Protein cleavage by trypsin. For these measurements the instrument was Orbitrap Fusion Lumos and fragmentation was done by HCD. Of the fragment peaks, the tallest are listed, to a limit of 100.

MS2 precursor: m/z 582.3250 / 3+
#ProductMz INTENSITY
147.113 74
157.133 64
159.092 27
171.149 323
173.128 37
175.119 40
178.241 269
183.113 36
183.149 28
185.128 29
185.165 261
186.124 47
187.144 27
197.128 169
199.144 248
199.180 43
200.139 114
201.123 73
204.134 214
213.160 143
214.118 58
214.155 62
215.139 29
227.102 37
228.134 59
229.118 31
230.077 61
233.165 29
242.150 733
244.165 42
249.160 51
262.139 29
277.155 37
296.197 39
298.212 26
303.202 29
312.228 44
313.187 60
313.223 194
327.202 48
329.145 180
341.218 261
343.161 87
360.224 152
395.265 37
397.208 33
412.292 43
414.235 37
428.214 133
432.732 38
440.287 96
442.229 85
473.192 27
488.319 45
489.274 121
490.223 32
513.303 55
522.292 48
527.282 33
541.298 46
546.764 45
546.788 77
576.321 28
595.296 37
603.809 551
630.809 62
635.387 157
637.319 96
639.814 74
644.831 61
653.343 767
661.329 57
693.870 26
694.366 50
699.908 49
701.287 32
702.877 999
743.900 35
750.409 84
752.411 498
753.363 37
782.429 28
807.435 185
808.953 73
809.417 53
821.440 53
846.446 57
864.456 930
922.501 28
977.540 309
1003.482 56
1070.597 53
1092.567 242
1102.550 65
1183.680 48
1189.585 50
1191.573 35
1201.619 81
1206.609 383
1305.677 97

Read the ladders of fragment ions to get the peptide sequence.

In neutral form, the 3+ precursor at m/z 582.3250 has a mass of 1743.953 Da.

The y series is read from the C-terminus and starts from water plus a proton (19.018):
y1 147.113: +128.095 = K
y2 204.134: +57.021 = G
y3 303.202: +99.068 = V
y4 360.224: +57.022 = G
y5 488.319: +128.095 = K
y6 635.387: +147.068 = F
y7 750.409: +115.022 = D
y8 807.435: +57.026 = G
y9 864.456: +57.021 = G
y10 977.540: +113.084 = L/I
y11 1092.567: +115.027 = D
y12 1206.609: +114.042 = N
y13 1305.677: +99.068 = V
Subtract the last y ion from the whole peptide (MH+): 439.28 = a gap of unknown composition

b-ion series, N-terminus onward, starting at 1.007 (a proton):
b ion 242.150: +241.143 = possibly L/I + Q
b ion 341.218: +99.068 = V
b ion 440.287: +99.069 = V

Sequence with mass gaps: <gap 241.143>VVVNDLGGDFKGVGK. L stands for leucine or isoleucine, which have the same mass.

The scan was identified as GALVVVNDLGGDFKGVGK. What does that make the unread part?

Gap 241.143 -> GAL (241.143)
Peptide mass: 1743.952 Da (calculated).

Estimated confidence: confident, 99%
Fragment assignments: y1 at 147.113 | internal AL-CO at 157.133 | internal VV-CO at 171.149 | internal AL at 185.128 | internal LV-CO at 185.165 | y2-H2O at 186.124 | internal VV at 199.144 | internal DL-CO at 201.123 | y2 at 204.134 | internal LV at 213.160 | internal VN at 214.118 | a3 at 214.155 | internal LGG at 228.134 | internal DL at 229.118 | internal ND at 230.077 | b3 at 242.150 | internal VVV at 298.212 | y3 at 303.202 | internal LVV at 312.228 | internal VVN at 313.187 | a4 at 313.223 | internal VND at 329.145 | b4 at 341.218 | internal NDL at 343.161 | y4 at 360.224 | a5 at 412.292 | internal VVND at 428.214 | y9++ at 432.732 | b5 at 440.287 | internal VNDL at 442.229 | y5 at 488.319 | y10++ at 489.274 | y11++ at 546.788 | p-H2O+++ at 576.321 | y12-NH3++ at 595.296 | y12++ at 603.809 | y6 at 635.387 | y13-NH3++ at 644.831 | y13++ at 653.343 | y14-H2O++ at 693.870 | y14-NH3++ at 694.366 | y14++ at 702.877 | y15-NH3++ at 743.900 | y7 at 750.409 | y15++ at 752.411 | y8 at 807.435 | y16++ at 808.953 | y9-H2O at 846.446 | y9 at 864.456 | y10 at 977.540 | y11 at 1092.567 | y12-NH3 at 1189.585 | y12 at 1206.609 | y13 at 1305.677